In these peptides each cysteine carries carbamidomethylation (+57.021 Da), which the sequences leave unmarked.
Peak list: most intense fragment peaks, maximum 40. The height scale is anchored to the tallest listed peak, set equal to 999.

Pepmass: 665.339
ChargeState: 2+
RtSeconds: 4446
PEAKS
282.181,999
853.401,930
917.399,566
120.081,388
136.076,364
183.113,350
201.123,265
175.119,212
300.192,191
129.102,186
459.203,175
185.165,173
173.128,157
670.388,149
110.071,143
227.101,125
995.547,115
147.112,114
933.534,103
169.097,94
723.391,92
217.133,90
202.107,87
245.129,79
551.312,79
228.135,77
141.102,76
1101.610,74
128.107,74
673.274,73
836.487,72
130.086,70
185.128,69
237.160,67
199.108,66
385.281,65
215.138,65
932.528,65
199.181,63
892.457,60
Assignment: VTVIPFYM(ox)GMR
Probability correct: 65%
Also possible: VTVIPFYMGM(ox)R - 35%
Protein: Polymerase delta-interacting protein 2 (Poldip2, Q91VA6)
Protein's organism: Mus musculus
Neutral mass: 1328.663 Da
Identified fragments (first sequence):
120.081 imm. F
136.076 imm. Y
173.128 a2
175.119 y1
183.113 b2-H2O
201.123 b2
217.133 internal PF-CO
245.129 internal PF
282.181 b3-H2O
300.192 b3
459.203 y7^2+
673.274 y5
853.401 y7-CH4SO
917.399 y7

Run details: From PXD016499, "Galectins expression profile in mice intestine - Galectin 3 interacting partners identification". Origin (species): Mus musculus. Enzymatic digestion was performed using trypsin. Tandem mass spectra were obtained by HCD.